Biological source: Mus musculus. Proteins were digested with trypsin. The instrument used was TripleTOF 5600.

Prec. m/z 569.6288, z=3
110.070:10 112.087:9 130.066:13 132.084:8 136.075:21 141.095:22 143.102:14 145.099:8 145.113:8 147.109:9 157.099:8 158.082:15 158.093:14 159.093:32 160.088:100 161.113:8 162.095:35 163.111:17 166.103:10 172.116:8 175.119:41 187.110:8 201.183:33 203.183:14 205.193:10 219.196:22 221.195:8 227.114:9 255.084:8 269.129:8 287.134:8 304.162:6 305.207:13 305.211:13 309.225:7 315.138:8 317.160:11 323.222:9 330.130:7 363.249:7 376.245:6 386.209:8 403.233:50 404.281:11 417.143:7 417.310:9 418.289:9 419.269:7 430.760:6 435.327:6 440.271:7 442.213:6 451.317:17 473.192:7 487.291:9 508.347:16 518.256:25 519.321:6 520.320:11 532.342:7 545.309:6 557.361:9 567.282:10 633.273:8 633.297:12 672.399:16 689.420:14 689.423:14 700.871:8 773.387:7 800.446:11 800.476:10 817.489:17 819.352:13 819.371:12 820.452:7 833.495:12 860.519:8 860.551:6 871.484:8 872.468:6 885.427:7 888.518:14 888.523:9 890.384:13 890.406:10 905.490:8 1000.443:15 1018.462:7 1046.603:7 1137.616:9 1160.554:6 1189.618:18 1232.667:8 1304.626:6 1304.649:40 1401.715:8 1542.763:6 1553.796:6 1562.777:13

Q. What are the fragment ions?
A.
112.087,R-NH3 immonium
158.093,y1-NH3
159.093,W immonium
175.119,y1
287.134,y2-NH3
304.162,y2
305.211,whole tag
330.130,internal-DDV
386.209,y3-NH3
403.233,y3
417.143,internal-WDD
418.289,b1
518.256,y4
557.361,b2-NH3
633.273,y5
672.399,b3-NH3
689.423,b3
800.446,b4-NH3
817.489,b4
819.371,y6
871.484,b5-NH3
888.518,b5
890.406,y7
1000.443,y8-H2O
1018.462,y8
1189.618,b7
1304.649,b8

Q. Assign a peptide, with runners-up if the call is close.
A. [iTRAQ8plex]-IRDQAWDDVER
ID confidence: confident

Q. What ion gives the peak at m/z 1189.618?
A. The annotation at m/z 1189.618 is b7, which stands for the first 7 residues (IRDQAWD), charge 1+.